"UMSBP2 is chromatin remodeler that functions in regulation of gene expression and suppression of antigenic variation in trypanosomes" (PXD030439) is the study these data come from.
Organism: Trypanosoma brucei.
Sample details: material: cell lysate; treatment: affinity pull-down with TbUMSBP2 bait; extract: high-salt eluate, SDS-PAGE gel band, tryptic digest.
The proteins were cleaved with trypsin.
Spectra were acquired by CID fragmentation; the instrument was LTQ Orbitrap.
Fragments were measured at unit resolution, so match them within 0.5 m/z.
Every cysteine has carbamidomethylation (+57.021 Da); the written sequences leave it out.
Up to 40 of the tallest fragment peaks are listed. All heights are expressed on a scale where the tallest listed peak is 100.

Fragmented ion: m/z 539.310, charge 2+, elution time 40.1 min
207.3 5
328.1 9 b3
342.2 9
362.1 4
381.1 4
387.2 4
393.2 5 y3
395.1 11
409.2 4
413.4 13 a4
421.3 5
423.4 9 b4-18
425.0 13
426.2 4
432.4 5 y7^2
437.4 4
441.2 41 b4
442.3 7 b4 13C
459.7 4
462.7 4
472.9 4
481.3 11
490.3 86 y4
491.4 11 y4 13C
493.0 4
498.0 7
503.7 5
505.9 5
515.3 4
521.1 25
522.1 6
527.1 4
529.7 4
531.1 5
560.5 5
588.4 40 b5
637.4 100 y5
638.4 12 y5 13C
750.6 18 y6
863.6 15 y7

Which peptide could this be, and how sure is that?
* VDLLFPAFR (prob. 99%)

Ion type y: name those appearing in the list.
y3, y4, y5, y6 and y7.